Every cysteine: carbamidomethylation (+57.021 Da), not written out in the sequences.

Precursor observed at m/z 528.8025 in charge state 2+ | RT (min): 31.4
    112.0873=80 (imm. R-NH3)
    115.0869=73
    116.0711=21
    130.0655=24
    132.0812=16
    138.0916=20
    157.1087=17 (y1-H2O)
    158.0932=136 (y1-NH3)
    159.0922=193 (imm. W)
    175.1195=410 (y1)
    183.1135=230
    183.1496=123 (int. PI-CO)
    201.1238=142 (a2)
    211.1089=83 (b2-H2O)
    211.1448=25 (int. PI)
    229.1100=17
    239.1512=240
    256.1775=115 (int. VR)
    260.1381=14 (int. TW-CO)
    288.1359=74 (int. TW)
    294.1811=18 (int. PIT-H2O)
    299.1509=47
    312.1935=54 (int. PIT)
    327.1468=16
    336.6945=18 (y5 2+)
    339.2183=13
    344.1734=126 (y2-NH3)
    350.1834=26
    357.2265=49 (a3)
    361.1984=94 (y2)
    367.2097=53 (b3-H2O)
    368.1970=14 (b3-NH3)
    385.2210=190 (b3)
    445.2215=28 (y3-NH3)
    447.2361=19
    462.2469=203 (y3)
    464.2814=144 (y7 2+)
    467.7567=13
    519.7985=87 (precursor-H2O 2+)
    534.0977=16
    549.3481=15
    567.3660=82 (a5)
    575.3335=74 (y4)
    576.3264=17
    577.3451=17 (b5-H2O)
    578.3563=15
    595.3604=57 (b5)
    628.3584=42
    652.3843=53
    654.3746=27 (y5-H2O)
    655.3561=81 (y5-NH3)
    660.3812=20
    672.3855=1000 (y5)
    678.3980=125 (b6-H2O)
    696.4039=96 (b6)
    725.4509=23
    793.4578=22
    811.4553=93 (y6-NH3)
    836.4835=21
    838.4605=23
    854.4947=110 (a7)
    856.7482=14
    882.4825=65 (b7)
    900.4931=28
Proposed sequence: EVRPITWR, very high
Chemical formula: C48H77N15O12
Calculated monoisotopic mass: 1055.5876 Da
Mass error: +2.7 ppm
Share of listed intensity explained: 80%
Cleavages seen: 6 of 7
From protein: TBC1 domain family member 22B (TBC1D22B, Q9NU19)
Taxon: Homo sapiens
Order not shown by the fragments: V2-R3

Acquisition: In terms of species, the sample is from Homo sapiens. The protein sample was treated with trypsin for digestion. The data were collected using HCD fragmentation.